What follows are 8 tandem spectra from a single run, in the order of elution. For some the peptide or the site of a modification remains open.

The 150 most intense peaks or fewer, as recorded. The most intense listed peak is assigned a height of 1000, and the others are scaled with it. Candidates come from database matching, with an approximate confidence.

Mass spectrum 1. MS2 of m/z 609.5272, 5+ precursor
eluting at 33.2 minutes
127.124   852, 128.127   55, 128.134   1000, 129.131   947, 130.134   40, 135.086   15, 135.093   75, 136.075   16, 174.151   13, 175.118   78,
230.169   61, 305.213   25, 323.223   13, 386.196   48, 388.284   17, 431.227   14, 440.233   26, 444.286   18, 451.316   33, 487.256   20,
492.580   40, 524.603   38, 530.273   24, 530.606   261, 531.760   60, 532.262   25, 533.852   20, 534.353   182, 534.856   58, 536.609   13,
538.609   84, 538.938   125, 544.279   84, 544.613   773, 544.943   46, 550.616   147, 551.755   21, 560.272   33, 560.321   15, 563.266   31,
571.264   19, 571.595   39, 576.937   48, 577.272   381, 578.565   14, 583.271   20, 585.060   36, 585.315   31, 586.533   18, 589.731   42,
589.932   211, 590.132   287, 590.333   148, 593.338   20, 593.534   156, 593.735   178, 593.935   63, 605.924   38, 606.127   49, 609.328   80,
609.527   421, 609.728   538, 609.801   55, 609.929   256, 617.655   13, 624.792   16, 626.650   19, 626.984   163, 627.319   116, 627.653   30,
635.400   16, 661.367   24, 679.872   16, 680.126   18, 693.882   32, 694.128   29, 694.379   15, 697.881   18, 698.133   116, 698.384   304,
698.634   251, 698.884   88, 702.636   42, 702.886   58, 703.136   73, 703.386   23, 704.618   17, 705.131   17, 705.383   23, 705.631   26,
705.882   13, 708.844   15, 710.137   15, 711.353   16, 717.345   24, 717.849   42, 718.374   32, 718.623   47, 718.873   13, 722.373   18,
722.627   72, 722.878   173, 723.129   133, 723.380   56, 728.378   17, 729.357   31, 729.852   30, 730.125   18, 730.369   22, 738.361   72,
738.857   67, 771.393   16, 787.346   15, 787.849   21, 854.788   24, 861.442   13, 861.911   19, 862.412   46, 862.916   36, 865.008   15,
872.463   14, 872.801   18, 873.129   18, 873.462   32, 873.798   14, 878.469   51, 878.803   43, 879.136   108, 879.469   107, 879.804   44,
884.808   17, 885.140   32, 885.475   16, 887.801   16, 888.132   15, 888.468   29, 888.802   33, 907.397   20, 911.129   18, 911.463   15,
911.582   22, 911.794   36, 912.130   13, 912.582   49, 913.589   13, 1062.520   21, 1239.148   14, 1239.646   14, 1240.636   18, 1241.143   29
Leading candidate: (tmtpro)-RPMEEDGEEK(tmtpro)S(ph)PSK(tmtpro)K(tmtpro) - good, 85%
Chemical formula: C103[13C]28H220N25[15N]8O43PS
Explained intensity: 44%
Matched peaks:
127.124  tag reporter
128.127  tag reporter
128.134  tag reporter
129.131  tag reporter
130.134  tag reporter
305.213  tag ion
451.316  y1
531.760  b6^2
532.262  b6^2 M+1
534.353  y4^2
534.856  y4^2 M+1
551.755  b7-17^2
560.272  b7^2
589.932  p-98^5
590.132  p-98^5 M+1
590.333  p-98^5 M+2
605.924  p-18^5
606.127  p-17^5
609.527  p^5
609.728  p^5 M+1
609.929  p^5 M+2
624.792  b8^2
661.367  y9^3
1062.520  b6

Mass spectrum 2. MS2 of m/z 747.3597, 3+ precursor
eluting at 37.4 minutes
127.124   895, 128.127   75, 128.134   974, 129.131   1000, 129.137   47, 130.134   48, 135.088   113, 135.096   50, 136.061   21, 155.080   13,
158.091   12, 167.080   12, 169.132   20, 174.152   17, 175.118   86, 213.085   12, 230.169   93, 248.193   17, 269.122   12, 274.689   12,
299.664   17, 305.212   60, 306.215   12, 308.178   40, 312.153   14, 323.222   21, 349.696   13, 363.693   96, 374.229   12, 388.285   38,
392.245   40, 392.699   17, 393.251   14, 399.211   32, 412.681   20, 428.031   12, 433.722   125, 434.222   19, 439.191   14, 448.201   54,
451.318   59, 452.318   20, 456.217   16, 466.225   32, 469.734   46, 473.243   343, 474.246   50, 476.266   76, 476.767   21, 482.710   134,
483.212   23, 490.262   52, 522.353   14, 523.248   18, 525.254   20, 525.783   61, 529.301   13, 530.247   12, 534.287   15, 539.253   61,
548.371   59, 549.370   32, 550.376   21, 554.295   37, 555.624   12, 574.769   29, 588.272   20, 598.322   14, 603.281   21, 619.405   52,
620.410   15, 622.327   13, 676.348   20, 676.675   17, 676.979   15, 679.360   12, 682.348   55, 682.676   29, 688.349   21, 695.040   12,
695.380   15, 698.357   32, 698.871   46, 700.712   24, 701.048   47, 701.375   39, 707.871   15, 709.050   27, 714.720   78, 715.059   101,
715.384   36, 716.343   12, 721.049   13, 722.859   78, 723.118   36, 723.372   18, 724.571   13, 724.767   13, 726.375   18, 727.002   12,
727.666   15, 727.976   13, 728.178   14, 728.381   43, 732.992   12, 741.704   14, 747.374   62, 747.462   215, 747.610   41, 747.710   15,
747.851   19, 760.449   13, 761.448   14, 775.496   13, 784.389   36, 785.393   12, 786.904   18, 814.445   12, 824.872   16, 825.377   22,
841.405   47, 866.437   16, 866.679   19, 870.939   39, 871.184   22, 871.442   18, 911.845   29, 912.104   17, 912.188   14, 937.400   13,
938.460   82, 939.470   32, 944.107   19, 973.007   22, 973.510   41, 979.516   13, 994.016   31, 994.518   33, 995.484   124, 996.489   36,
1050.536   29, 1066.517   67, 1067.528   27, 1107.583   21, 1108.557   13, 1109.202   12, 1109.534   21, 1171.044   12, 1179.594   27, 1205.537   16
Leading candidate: (ac)-WELRHRGGGGPGPGGEAASPPR - good, 90%
Chemical formula: C96H146N34O29
Explained intensity: 45%
Taxon: Bos taurus
Matched peaks:
127.124  tag reporter
128.127  tag reporter
128.134  tag reporter
129.131  tag reporter
129.137  tag reporter
130.134  tag reporter
158.091  y1-17
175.118  y1
299.664  y6^2
392.699  y8^2
469.734  y10^2
598.322  y6
741.704  p-17^3
784.389  y8
785.393  y8 M+1
841.405  y9
938.460  y10
939.470  y10 M+1
995.484  y11
996.489  y11 M+1

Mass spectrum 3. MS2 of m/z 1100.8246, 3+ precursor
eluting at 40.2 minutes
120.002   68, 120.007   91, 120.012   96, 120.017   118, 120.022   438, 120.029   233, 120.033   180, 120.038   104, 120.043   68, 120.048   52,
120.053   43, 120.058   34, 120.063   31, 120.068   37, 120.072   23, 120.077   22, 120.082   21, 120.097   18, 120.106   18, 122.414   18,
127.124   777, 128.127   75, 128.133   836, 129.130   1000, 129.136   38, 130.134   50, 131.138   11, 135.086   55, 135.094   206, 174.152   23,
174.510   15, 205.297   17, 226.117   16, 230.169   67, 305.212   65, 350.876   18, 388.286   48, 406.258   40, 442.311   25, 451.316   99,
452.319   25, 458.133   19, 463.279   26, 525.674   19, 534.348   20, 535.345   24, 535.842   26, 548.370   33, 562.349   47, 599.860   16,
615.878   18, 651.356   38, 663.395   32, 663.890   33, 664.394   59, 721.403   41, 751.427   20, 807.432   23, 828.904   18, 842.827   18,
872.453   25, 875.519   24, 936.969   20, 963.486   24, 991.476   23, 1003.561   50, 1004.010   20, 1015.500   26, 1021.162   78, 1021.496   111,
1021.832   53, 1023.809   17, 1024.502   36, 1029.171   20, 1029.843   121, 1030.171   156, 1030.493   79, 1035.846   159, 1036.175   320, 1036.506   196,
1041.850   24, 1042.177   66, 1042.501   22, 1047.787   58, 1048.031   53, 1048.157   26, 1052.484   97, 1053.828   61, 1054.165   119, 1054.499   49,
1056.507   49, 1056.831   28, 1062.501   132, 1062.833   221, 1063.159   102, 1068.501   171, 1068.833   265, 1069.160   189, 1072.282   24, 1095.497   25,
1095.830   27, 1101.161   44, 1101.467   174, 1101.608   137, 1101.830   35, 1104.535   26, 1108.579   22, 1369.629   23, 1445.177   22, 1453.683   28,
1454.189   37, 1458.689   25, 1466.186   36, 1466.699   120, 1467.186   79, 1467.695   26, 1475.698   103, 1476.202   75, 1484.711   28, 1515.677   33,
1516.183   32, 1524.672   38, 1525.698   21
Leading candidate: (tmtpro)-TGVTS(ph)TS(ph)DSEEEGDDQEGEK(tmtpro)K(tmtpro) - speculative, 30%; else (tmtpro)-TGVTS(ph)TSDS(ph)EEEGDDQEGEK(tmtpro)K(tmtpro) - speculative, 25%; else (tmtpro)-TGVTS(ph)T(ph)SDSEEEGDDQEGEK(tmtpro)K(tmtpro) - speculative, 15%; else (tmtpro)-TGVTSTS(ph)DS(ph)EEEGDDQEGEK(tmtpro)K(tmtpro) - speculative, 5%
The fragments leave the site open.
Matched peaks (first sequence):
127.124  tag reporter
128.127  tag reporter
128.133  tag reporter
129.130  tag reporter
129.136  tag reporter
130.134  tag reporter
131.138  tag reporter
305.212  tag ion
406.258  b1
442.311  y2^2
451.316  y1
452.319  y1 M+1
463.279  b2
534.348  a3
535.345  y4^2
535.842  y4^2 M+1
562.349  b3
599.860  y5^2
663.395  b4
663.890  y6^2
721.403  y7^2
807.432  y9^2

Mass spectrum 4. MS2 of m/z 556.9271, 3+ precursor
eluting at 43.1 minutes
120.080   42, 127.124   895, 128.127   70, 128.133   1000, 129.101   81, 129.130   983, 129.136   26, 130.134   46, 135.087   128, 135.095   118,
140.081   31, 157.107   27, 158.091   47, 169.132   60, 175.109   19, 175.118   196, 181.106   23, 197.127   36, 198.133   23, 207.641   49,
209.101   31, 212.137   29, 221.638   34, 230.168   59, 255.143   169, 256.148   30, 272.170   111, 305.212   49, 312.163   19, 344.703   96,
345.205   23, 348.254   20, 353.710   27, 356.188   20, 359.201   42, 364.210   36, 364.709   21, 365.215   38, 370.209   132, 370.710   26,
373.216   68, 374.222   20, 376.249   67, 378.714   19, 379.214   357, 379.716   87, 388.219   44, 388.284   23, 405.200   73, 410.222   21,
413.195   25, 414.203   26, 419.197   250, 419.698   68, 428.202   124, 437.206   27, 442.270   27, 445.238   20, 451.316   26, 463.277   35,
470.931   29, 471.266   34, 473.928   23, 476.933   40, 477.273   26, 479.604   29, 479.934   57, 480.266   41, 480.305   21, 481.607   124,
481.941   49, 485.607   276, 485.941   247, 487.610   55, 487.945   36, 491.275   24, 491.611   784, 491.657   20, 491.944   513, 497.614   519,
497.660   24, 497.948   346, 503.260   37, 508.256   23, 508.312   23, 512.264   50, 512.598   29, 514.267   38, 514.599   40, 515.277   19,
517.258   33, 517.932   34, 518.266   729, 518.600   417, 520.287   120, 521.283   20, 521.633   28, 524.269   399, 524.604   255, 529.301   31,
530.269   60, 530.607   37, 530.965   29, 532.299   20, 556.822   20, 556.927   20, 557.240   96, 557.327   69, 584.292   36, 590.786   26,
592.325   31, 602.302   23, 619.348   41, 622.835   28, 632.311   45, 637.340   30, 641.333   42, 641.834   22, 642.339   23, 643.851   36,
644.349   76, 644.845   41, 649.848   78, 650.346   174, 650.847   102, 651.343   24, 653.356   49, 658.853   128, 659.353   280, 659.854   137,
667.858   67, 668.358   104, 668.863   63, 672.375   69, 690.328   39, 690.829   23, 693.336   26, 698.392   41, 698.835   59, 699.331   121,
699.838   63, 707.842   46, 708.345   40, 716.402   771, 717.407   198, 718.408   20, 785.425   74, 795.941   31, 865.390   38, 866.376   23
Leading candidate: (tmtpro)-ASS(ph)RS(ph)PVFTPR - good, 90%; else (tmtpro)-AS(ph)SRS(ph)PVFTPR - speculative, 5%
The fragments leave the site open.
Chemical formula: C60[13C]7H112N18[15N]2O25P2
Explained intensity: 40%
Matched peaks (first sequence):
120.080  F immonium
127.124  tag reporter
128.127  tag reporter
128.133  tag reporter
129.130  tag reporter
129.136  tag reporter
130.134  tag reporter
157.107  y1-18
158.091  y1-17
175.118  y1
255.143  y2-17
256.148  y2-17 M+1
272.170  y2
305.212  tag ion
344.703  b4-98^2
345.205  b4-98^2 M+1
348.254  a1
356.188  y3-17
373.216  y3
374.222  y3 M+1
376.249  b1
428.202  b5-98^2
445.238  int. PVFT
463.277  b2
471.266  y8-98^2
503.260  y4-17
520.287  y4
524.269  p-98^3
524.604  p-98^3 M+1
532.299  b3-98
556.927  p^3
619.348  y5
698.392  y6-18
716.402  y6
717.407  y6 M+1
718.408  y6 M+2
785.425  y7-98
865.390  y7-18
866.376  y7-17

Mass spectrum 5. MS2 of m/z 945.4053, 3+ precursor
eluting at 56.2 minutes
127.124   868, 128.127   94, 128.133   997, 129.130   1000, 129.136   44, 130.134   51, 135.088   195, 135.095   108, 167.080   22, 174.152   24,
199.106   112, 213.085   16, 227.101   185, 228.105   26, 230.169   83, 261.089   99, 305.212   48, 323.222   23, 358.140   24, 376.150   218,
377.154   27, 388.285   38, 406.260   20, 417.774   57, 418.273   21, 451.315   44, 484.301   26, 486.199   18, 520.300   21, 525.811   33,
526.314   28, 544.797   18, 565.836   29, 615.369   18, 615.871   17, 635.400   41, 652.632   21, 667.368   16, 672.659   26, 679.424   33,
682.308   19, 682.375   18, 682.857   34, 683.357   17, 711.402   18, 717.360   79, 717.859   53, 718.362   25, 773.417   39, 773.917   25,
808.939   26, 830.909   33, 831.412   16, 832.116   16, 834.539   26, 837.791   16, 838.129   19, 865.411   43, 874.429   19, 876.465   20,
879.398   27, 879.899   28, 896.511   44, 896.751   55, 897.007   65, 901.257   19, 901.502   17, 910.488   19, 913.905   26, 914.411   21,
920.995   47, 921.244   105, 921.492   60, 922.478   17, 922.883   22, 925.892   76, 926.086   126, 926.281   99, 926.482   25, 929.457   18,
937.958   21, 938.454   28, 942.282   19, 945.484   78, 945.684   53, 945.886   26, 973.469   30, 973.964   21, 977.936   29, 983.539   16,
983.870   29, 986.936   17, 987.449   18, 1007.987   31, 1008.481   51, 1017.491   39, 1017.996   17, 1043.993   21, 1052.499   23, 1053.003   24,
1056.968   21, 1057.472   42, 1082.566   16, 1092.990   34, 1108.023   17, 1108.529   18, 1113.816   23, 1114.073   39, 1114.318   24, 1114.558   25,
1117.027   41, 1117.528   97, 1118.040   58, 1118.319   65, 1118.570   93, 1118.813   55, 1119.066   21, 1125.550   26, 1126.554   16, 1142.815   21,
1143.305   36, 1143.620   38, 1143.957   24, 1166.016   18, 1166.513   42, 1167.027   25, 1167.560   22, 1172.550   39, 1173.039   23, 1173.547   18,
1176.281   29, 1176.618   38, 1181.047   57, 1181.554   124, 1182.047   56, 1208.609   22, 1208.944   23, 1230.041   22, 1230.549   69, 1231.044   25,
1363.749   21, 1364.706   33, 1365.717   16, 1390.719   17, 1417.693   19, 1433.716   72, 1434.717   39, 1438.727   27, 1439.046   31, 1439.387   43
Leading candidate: (tmtpro)-TNFHQRFES(ph)PESQASAEQPEM - firm, 99%
Chemical formula: C111[13C]7H178N31[15N]2O44PS
Explained intensity: 55%
Matched peaks:
127.124  tag reporter
128.127  tag reporter
128.133  tag reporter
129.130  tag reporter
129.136  tag reporter
130.134  tag reporter
261.089  y2-18
305.212  tag ion
358.140  y3-18
376.150  y3
377.154  y3 M+1
406.260  b1
486.199  y4-18
520.300  b2
544.797  b6^2
667.368  b3
682.857  b8^2
683.357  b8^2 M+1
717.360  b9-98^2
717.859  b9-98^2 M+1
718.362  b9-98^2 M+2
879.398  b11^2
879.899  b11^2 M+1
913.905  b12-18^2
914.411  b12-18^2 M+1
937.958  b13-98^2
938.454  b13-98^2 M+1
973.469  b14-98^2
973.964  b14-98^2 M+1
977.936  b13-18^2
986.936  b13^2
1052.499  b16-98^2
1053.003  b16-98^2 M+1
1056.968  b15-18^2
1057.472  b15-17^2
1092.990  b16-17^2
1117.027  b17-98^2
1117.528  b17-98^2 M+1
1166.016  b17^2
1166.513  b17^2 M+1
1181.047  b18-98^2
1181.554  b18-98^2 M+1
1182.047  b18-98^2 M+2
1230.041  b18^2
1364.706  b8
1365.717  b8 M+1
1433.716  b9-98
1434.717  b9-98 M+1

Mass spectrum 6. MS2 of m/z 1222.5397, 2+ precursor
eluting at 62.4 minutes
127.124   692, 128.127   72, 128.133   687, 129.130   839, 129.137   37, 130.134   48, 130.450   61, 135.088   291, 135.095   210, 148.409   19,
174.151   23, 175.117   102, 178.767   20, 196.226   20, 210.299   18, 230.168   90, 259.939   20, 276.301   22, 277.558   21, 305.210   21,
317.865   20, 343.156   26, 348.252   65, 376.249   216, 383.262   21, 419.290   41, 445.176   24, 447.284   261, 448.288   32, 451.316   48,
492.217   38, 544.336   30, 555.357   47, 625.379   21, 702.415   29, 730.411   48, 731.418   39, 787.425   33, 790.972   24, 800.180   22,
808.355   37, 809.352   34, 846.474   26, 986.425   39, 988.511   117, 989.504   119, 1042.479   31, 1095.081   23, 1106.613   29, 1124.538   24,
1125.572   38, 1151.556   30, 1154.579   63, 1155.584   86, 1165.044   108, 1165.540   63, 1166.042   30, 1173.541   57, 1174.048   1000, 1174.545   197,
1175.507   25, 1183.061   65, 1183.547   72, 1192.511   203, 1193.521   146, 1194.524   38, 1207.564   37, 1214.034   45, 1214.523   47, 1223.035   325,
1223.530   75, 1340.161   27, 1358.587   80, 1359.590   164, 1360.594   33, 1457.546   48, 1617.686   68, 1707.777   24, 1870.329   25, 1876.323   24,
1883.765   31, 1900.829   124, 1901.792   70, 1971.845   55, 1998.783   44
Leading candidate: (tmtpro)-AAPWGSNPS(ph)PSAESTQAMDR - good, 90%
Chemical formula: C93[13C]7H156N27[15N]2O38PS
Explained intensity: 50%
Matched peaks:
127.124  tag reporter
128.127  tag reporter
128.133  tag reporter
129.130  tag reporter
129.137  tag reporter
130.134  tag reporter
175.117  y1
305.210  tag ion
348.252  a1
376.249  b1
419.290  a2
445.176  int. WGSN
447.284  b2
448.288  b2 M+1
492.217  y4
544.336  b3
702.415  a4
730.411  b4
731.418  b4 M+1
787.425  b5
808.355  y7
809.352  y7 M+1
988.511  b7
1154.579  b9-98
1155.584  b9-98 M+1
1173.541  p-98^2
1192.511  y11
1193.521  y11 M+1
1194.524  y11 M+2
1214.034  p-17^2
1358.587  y13-98

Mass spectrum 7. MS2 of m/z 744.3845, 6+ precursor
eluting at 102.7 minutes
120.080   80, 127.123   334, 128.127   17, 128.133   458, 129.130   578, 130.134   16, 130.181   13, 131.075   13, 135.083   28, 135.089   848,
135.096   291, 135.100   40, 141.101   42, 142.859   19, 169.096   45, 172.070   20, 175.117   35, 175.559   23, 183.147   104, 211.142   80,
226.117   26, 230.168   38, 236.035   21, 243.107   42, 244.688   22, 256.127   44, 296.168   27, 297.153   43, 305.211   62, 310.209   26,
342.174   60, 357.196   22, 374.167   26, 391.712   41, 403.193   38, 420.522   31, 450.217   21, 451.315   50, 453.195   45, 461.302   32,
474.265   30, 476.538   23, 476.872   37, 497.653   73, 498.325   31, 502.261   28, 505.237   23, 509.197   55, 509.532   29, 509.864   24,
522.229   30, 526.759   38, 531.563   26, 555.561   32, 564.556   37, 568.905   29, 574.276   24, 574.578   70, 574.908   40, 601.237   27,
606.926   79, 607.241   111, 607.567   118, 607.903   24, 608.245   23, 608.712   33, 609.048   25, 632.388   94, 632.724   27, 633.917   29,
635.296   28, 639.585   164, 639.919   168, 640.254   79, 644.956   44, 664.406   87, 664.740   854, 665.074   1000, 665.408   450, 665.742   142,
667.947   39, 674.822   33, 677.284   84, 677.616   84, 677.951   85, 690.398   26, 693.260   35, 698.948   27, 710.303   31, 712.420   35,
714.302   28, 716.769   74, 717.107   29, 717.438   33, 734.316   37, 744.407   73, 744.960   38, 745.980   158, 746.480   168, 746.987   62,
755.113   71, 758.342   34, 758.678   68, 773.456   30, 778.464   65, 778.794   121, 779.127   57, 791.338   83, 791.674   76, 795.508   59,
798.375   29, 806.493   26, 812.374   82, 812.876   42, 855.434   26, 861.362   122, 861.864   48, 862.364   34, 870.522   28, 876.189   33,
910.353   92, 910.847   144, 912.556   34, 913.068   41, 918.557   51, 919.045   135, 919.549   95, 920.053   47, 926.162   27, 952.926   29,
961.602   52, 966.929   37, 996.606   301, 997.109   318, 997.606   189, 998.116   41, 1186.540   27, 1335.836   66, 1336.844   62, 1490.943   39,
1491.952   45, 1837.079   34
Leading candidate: (tmtpro)-RHDS(ph)SGS(ph)GHSAFEPLVANGVPASFVPK(tmtpro)PGSLK(tmtpro)R - tentative, 50%; else (tmtpro)-RHDS(ph)S(ph)GSGHSAFEPLVANGVPASFVPK(tmtpro)PGSLK(tmtpro)R - speculative, 30%; else (tmtpro)-RHDS(ph)SGSGHS(ph)AFEPLVANGVPASFVPK(tmtpro)PGSLK(tmtpro)R - speculative, 5%
The fragments leave the site open.
Matched peaks (first sequence):
120.080  F immonium
127.123  tag reporter
128.127  tag reporter
128.133  tag reporter
129.130  tag reporter
130.134  tag reporter
141.101  int. PA-28
169.096  int. PA
172.070  int. NG
175.117  y1
183.147  int. PL-28
211.142  int. PL
243.107  int. ANG
256.127  int. PAS
305.211  tag ion
310.209  int. PLV
342.174  int. VANG
357.196  b3^2
374.167  int. FEP
391.712  b4-98^2
403.193  int. PASF
461.302  b1
497.653  y8^3
502.261  int. PASFV
607.241  b13^3
608.712  y11^3
609.048  y11^3 M+1
632.388  y12^3
632.724  y12^3 M+1
639.585  b14^3
639.919  b14^3 M+1
640.254  b14^3 M+2
664.740  y13^3
665.074  y13^3 M+1
665.408  y13^3 M+2
665.742  y13^3 M+3
677.284  b15^3
677.616  b15^3 M+1
677.951  b15^3 M+2
693.260  b9^2
710.303  b16^3
716.769  y15^3
717.107  y15^3 M+1
717.438  y15^3 M+2
778.464  y17^3
778.794  y17^3 M+1
779.127  y17^3 M+2
795.508  y9^2
861.362  b13-98^2
861.864  b13-98^2 M+1
862.364  b13-98^2 M+2
910.353  b13^2
910.847  b13^2 M+1
912.556  y11^2
961.602  y6
996.606  y13^2
997.109  y13^2 M+1
997.606  y13^2 M+2
998.116  y13^2 M+3
1186.540  b20-98^2
1490.943  y8
1491.952  y8 M+1

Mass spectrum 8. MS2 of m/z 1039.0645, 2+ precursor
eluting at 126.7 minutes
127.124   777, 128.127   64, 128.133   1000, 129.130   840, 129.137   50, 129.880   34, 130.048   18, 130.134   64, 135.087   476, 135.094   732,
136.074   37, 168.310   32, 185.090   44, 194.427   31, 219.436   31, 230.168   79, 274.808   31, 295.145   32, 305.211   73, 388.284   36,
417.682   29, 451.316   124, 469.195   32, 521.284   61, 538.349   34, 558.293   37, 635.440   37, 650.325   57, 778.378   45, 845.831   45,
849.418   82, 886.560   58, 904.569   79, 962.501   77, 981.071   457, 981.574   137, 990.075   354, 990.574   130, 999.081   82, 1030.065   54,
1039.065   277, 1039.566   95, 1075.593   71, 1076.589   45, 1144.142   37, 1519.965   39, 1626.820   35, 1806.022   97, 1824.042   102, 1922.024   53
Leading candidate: (tmtpro)-TDEQALLSS(ph)ILAK(tmtpro) - tentative, 55%; else (tmtpro)-TDEQALLS(ph)SILAK(tmtpro) - tentative, 45%
The fragments leave the site open.
Matched peaks (first sequence):
127.124  tag reporter
128.127  tag reporter
128.133  tag reporter
129.130  tag reporter
129.137  tag reporter
130.134  tag reporter
305.211  tag ion
451.316  y1
521.284  b2
635.440  y3
650.325  b3
778.378  b4
849.418  b5
904.569  y6-98
962.501  b6
990.075  p-98^2
990.574  p-98^2 M+1
1030.065  p-18^2
1039.065  p^2
1039.566  p^2 M+1
1075.593  b7
1076.589  b7 M+1
1626.820  b12

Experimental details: Species listed for the study: Homo sapiens and Bos taurus. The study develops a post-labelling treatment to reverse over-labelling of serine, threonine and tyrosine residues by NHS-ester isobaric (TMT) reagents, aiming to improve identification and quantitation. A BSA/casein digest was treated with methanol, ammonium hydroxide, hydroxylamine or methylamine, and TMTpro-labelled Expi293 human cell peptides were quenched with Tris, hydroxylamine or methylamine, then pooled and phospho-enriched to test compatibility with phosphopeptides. Conditions of this sample: strain: Expi293; material: cell line tryptic peptides; treatment: pooled quench conditions; extract: phosphopeptide enriched (Zr IMAC); pooled channels: Tris, hydroxylamine, methylamine quench. Enzyme used for proteolysis: trypsin. The instrument in this experiment was Orbitrap Ascend; ions were fragmented by HCD.